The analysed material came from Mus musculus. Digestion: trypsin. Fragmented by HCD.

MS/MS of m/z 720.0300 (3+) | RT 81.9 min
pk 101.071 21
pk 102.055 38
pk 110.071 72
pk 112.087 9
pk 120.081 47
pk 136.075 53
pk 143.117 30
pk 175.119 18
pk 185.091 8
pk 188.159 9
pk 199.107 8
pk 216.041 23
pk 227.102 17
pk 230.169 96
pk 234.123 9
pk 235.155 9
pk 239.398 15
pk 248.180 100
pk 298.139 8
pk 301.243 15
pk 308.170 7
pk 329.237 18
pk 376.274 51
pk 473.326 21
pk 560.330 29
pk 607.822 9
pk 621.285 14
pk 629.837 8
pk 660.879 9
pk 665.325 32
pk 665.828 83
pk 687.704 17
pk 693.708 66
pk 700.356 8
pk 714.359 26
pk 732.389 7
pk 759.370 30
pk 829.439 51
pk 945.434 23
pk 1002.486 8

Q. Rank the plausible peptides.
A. (+229.16)-VEEGDGEIRDPY(+79.97)LK(+229.16)
Probability: 0.99
Also possible: none

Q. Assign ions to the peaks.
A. 376.274 y1, 732.389 y3, 829.439 y4, 700.356 y9²⁺, 329.237 b1, 759.370 b5, 945.434 b7, 665.325 b10²⁺, 301.243 a1, 714.359 precursor-NH3³⁺, 102.055 imm(E), 112.087 imm(R-NH3), 136.075 imm(Y), 216.041 imm(Y(ph)), 230.169 tag ion

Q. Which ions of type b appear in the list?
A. b1, b5, b7 and b10.

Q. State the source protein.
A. Adenylate cyclase type 2 (Adcy2, Q80TL1), residues 440 to 453.

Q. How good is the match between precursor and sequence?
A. Theoretical m/z 720.0326; mass error -3.7 ppm.

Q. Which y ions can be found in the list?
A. y1, y3, y4 and y9.